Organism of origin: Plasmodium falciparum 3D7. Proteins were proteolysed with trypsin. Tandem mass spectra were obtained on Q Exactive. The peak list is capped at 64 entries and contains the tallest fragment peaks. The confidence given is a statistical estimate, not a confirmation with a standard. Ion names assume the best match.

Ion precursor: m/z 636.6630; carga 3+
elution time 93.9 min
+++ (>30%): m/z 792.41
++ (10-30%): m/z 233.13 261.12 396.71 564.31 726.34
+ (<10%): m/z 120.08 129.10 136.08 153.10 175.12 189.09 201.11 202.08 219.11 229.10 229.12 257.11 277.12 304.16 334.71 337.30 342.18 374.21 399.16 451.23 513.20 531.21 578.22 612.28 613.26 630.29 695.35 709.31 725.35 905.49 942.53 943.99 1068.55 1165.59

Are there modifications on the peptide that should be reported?
The answer is no.

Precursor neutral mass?
Multiplying (m/z − 1.00728) by 3 gives a neutral mass of 1906.967 Da.

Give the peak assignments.
y1 +R 175.12 | y2 +E 304.16 | y3 +F 451.23 | y4 +L 564.31 | y5 +M 695.35 | y6 +P 792.41 | y6(2+) 396.71 | y7 +L 905.49 | y8 +Y 1068.55 | y9 +P 1165.59 | b2 +NS 202.08 | b5 +NNT 531.21 | b6 +V 630.29 | b5-H2O 513.20 | b6-H2O 612.28 | b6-NH3 613.26 | b7-H2O 725.35 | b7-NH3 726.34 | int. PM-CO 201.11 | int. PM 229.10 | int. PY-CO 233.13 | int. PY 261.12 | int. FE 277.12 | int. LPM 342.18 | int. LPY 374.21 | imm(F) 120.08 | imm(Y) 136.08

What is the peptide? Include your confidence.
NSNNTVLPYLPMLFER
Assignment confidence: 99%

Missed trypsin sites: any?
None.